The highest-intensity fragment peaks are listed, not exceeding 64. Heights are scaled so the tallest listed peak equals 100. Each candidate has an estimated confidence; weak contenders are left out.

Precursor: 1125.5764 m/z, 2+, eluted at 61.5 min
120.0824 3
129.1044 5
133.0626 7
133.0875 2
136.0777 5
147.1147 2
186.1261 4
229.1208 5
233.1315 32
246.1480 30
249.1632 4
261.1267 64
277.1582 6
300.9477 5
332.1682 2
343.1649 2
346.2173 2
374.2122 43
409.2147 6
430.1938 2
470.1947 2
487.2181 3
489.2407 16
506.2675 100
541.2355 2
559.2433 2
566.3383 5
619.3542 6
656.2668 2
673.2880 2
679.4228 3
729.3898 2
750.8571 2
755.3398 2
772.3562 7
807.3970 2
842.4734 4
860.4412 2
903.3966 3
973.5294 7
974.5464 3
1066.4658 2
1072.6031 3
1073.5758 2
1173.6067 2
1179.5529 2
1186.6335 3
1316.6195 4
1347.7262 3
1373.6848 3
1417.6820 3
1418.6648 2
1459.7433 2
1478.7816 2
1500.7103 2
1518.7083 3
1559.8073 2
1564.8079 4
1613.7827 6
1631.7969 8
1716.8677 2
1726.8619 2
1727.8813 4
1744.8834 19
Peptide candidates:
1. ADVGSENVMYIHTTLIPYLN 0.99
Elemental formula: C101H156N24O32S
Theoretical neutral mass: 2249.1038 Da
Backbone bonds with an ion: 14 of 19
Protein: CTP synthase (pyrG, A0AAW9JQY5)
Location: 163-182
Species: Carnobacterium maltaromaticum
Neutral mass: 2249.138 Da
Peptide ends: one end was not made by the enzyme
Annotated peaks: y4 = 506.27, int PY = 261.13, int IPY = 374.21, int PY-CO = 233.13, y2 = 246.15, b16 = 1744.88, y4-NH3 = 489.24, b15 = 1631.80, y1 = 133.06, b8 = 772.36, y5 = 619.35, y3 = 409.21, int YI = 277.16, b15-H2O = 1613.78, y2-NH3 = 229.12, Y immonium = 136.08, int YI-CO = 249.16, b12 = 1316.62, b9 = 903.40, b14 = 1518.71, b4 = 343.16, b14-H2O = 1500.71, b11 = 1179.55, b7 = 673.29, b10 = 1066.47, y12 = 1478.78, b6 = 559.24, b6-H2O = 541.24, b7-NH3 = 656.27, b15-H2O++ = 807.40, b14-H2O++ = 750.86, b16-H2O = 1726.86

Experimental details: Recorded for this sample: material: bacterial cells; medium: meat simulation medium; time: exponential growth phase. Peptides were generated by digestion with trypsin. Spectra were acquired by HCD fragmentation; the instrument was Q Exactive HF-X.